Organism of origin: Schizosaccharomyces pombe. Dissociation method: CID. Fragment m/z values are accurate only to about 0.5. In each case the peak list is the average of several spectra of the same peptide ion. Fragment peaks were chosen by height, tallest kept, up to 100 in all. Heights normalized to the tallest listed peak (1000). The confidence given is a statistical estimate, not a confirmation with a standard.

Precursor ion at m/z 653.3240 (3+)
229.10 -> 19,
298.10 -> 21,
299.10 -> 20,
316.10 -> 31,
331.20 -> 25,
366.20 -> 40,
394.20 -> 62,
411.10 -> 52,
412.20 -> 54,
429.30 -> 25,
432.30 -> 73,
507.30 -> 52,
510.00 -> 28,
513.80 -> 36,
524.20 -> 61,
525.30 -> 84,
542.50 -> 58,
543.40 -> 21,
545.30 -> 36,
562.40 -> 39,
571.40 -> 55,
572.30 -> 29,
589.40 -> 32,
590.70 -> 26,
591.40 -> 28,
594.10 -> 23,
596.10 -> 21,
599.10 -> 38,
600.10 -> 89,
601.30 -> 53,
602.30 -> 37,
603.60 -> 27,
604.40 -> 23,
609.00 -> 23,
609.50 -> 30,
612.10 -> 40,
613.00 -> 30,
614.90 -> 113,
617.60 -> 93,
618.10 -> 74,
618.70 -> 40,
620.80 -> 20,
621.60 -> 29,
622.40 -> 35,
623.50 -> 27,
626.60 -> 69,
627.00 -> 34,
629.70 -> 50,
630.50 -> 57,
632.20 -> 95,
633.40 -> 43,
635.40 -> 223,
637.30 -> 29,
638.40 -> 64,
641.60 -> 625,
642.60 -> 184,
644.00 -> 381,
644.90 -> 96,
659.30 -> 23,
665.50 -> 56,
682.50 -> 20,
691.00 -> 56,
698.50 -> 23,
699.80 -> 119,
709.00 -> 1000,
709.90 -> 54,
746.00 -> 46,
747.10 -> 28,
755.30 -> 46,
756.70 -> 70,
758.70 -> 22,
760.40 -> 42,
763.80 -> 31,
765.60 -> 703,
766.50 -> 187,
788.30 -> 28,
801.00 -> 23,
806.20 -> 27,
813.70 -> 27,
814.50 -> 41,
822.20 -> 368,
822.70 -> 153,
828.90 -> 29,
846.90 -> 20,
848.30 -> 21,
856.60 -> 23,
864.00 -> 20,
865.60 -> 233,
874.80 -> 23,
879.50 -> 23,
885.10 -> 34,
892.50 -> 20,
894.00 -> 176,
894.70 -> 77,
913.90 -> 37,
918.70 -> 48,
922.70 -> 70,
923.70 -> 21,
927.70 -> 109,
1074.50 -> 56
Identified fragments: 331.20 is y3 | 432.30 is y4 | 545.30 is y5 | 659.30 is y7 | 760.40 is y8 | 614.90 is y12(2+) | 709.00 is y14(2+) | 765.60 is y15(2+) | 822.20 is y16(2+) | 865.60 is y17(2+) | 894.00 is y18(2+) | 229.10 is b3 | 316.10 is b4 | 429.30 is b5 | 600.10 is b12(2+) | 699.80 is y14-H2O(2+) | 525.30 is b6-NH3
Possible sequences: {"NGGSLISTSDHETGGLTVGR": 0.99}
Intensity explained: 39%
Protein match: Alkaline phosphatase (SPBC14F5.13c, O60109)